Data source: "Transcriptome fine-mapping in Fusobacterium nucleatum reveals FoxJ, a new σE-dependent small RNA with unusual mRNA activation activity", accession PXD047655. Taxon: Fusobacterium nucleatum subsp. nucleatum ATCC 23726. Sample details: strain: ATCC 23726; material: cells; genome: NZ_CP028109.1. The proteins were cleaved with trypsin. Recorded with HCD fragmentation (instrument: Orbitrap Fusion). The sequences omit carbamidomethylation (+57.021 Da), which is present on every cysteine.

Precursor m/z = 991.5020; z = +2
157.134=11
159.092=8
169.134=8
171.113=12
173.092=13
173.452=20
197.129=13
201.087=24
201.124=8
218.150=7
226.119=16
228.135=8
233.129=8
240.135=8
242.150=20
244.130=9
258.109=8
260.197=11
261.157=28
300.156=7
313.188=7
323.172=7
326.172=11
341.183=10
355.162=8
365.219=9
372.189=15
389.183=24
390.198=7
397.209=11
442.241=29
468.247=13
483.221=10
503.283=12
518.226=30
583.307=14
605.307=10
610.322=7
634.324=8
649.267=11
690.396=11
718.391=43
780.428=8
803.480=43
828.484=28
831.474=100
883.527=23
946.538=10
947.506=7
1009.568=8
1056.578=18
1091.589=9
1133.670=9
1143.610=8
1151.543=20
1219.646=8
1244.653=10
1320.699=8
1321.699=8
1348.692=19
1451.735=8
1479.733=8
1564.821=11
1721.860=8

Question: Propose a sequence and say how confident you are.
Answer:
1) VRADYLIPYQEMLENK - fairly high, 90%

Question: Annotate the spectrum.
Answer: 244.130 is y2-NH3, 261.157 is y2, 372.189 is y3-H2O, 389.183 is internal PYQ, 390.198 is y3, 442.241 is b4, 503.283 is y4, 518.226 is internal PYQE, 605.307 is b5, 610.322 is b10^2, 634.324 is y5, 649.267 is internal PYQEM, 690.396 is a6, 718.391 is b6, 803.480 is a7, 831.474 is b7, 1091.589 is b9, 1151.543 is y9, 1219.646 is b10, 1320.699 is a11, 1321.699 is a11 iso1, 1348.692 is b11, 1451.735 is a12, 1479.733 is b12, 1721.860 is b14

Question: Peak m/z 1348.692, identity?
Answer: Ion b11 is the peak at m/z 1348.692: the first 11 residues (VRADYLIPYQE), charge 1+.

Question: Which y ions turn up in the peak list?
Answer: y2, y3, y4, y5 and y9.

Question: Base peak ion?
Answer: For m/z 831.474, the assignment is b7: the first 7 residues (VRADYLI), charge 1+.

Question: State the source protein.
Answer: site-specific DNA-methyltransferase (adenine-specific) (HMPREF0397_1331, D5RDP6), residues 1128 to 1143.